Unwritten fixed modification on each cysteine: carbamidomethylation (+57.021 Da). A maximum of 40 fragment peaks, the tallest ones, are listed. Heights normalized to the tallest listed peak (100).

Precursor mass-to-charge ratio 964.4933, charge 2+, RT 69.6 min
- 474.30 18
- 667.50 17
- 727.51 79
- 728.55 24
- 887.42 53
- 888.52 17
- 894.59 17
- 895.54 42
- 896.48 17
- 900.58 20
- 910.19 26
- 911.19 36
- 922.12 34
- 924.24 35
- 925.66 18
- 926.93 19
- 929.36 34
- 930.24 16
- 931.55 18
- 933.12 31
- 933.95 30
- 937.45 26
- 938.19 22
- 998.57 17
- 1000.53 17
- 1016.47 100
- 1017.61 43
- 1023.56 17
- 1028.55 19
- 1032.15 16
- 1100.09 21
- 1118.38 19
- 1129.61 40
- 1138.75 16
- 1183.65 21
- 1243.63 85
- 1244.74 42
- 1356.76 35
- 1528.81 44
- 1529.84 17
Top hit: QATVGDINIECPGVLDVK (prob. 99%)
PTMs: only the fixed ones
Precursor error: -0.0 ppm
Matched intensity: 58%
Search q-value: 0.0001
Organism: Gallus gallus
Neutral mass: 1926.972 Da
Peak identities:
ion	m/z
y4	474.30
b7-H2O	667.50
y7	727.51
y7 isotope	728.55
y8	887.42
y8 isotope	888.52
b9-H2O	894.59
y17++	900.58
y9-H2O	998.57
y9	1016.47
y9 isotope	1017.61
b10-H2O	1023.56
y10	1129.61
b11-H2O	1183.65
y11	1243.63
y11 isotope	1244.74
y12	1356.76
y14	1528.81
y14 isotope	1529.84

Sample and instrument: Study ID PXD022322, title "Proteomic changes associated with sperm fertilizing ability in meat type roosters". The sample is from Gallus gallus. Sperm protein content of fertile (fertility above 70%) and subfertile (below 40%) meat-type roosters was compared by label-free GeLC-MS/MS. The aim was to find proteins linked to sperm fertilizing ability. Recorded for this sample: material: spermatozoa. Peptides were generated by digestion with trypsin. Mass spectrometer: LTQ Orbitrap Velos. Fragments were measured at unit resolution, so match them within 0.5 m/z.